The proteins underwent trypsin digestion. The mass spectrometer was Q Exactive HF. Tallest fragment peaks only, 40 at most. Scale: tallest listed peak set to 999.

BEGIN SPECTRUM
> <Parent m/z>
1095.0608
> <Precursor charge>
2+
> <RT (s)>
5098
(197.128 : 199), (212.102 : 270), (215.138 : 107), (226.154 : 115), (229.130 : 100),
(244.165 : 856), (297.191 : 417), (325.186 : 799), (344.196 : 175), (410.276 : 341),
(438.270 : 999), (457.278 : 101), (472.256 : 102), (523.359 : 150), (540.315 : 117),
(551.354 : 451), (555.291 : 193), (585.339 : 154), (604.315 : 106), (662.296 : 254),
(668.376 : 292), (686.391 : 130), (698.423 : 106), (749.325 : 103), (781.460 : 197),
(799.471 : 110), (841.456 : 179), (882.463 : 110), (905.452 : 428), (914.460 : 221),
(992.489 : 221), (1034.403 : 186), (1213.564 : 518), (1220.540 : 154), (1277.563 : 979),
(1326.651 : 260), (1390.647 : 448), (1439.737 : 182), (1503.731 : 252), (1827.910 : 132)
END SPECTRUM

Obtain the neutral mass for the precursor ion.
The m/z less the proton mass (1.00728), all multiplied by 2, is 2188.107 Da.

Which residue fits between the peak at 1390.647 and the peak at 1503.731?
It works out to 113.084, which fits leucine or isoleucine (L/I) (residue mass 113.084).

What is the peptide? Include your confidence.
  LTFPGGLLIGC(+125.05)SPGFM(+15.99)NVPK (prob. 0.99)

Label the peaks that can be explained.
b_2-H2O (197.128); PGG internal (212.102); b_2 (215.138); y_2-H2O (226.154); y_2 (244.165); PGGL internal (325.186); b_3-H2O (344.196); PGGLL internal (438.270); y_4 (457.278); y_5-CH4SO (540.315); PGGLLI internal (551.354); b_6-H2O (555.291); y_5 (604.315); PGFM(+15.99)NV internal (662.296); b_7-H2O (668.376); b_7 (686.391); b_8-H2O (781.460); b_8 (799.471); y_8-CH4SO (841.456); y_17-CH4SO²⁺ (882.463); y_8 (905.452); y_17²⁺ (914.460); y_9 (992.489); y_11-CH4SO (1213.564); y_10 (1220.540); y_11 (1277.563); y_12-CH4SO (1326.651); y_12 (1390.647); y_13-CH4SO (1439.737); y_13 (1503.731); y_17 (1827.910)

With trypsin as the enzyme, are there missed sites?
None were missed.